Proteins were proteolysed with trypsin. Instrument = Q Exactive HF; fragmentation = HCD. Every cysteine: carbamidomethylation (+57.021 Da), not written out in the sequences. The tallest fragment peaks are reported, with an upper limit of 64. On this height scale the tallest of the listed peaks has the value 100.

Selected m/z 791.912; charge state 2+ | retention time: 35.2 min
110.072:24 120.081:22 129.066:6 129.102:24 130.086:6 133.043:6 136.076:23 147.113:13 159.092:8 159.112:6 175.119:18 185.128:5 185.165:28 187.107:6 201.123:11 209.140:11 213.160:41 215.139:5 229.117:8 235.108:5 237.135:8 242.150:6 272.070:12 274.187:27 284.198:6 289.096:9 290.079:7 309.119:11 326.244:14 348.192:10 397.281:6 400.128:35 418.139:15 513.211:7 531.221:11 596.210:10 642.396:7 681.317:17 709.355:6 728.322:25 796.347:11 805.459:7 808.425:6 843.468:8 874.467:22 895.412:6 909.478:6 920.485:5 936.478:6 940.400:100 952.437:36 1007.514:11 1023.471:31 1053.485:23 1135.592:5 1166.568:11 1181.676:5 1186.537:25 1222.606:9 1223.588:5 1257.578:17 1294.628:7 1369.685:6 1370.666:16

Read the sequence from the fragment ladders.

The 2+ precursor ion, m/z 791.912, has neutral mass 1581.809 Da.

Starting from water plus a proton (19.018), the y series reads from the C-terminus:
y1 175.119: +156.101 = R
y2 274.187: +99.068 = V
y ion 681.317: +407.130 = an unread stretch
y ion 796.347: +115.030 = D
y ion 895.412: +99.065 = V
y ion 952.437: +57.025 = G
y ion 1023.471: +71.034 = A
y ion 1186.537: +163.066 = Y
y ion 1257.578: +71.041 = A
y ion 1370.666: +113.088 = L/I
Subtracting the last y ion from MH+: 212.15 = maybe L/I + V; order not shown

Beginning at a proton (1.007), read the b ions from the N-terminus:
b2 213.160: +212.153 = maybe L/I + V; order not shown
b3 326.244: +113.084 = L/I
b4 397.281: +71.037 = A

That gives {212.153}LAYAGVD{407.130}VR; these steps do not settle the rest. Read L as L or I.

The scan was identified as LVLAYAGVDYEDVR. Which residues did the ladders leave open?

The gap of 212.153 is LV, calculated 212.152.
The gap of 407.130 is YED, calculated 407.133.
Its calculated mass is 1581.804 Da, and the precursor gives 1581.809.

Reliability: secure
Peak assignments: b2 at 213.160, y8 at 952.437, y9 at 1023.471, a2 at 185.165, y2 at 274.187, y10 at 1186.537, imm Y at 136.076, y1 at 175.119, y11 at 1257.578, y5 at 681.317, y12 at 1370.666, b3 at 326.244, y6 at 796.347, internal LAY at 348.192, b4 at 397.281, internal VLA at 284.198, y7 at 895.412